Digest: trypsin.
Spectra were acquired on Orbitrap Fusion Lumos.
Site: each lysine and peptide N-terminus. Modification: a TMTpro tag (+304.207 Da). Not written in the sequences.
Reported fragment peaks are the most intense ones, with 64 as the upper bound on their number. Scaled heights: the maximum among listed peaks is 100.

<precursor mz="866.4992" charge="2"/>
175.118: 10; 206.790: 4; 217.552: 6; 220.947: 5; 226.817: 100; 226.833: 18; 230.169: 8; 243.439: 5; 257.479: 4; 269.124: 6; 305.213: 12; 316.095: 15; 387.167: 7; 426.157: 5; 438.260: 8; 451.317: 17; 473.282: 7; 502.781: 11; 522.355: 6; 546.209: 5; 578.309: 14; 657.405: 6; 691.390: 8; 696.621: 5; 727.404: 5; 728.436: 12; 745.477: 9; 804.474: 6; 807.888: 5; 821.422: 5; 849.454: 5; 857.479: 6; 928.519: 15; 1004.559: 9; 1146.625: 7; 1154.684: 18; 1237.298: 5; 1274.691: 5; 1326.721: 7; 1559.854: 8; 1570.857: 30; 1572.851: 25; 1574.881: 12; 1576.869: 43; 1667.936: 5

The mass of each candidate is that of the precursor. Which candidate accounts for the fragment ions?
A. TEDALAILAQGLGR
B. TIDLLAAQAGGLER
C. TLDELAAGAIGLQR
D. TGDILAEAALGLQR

TGDILAEAALGLQR, candidate D. b and y ions matched to peaks: 2 for A, 2 for B, 5 for C and 13 for D.

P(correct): 0.99
Peak identities:
175.118 → y1
305.213 → whole tag
473.282 → y4
578.309 → b3
657.405 → y6
691.390 → b4
728.436 → y7
804.474 → b5
857.479 → y8
928.519 → y9
1004.559 → b7
1146.625 → b9
1154.684 → y11
1326.721 → y13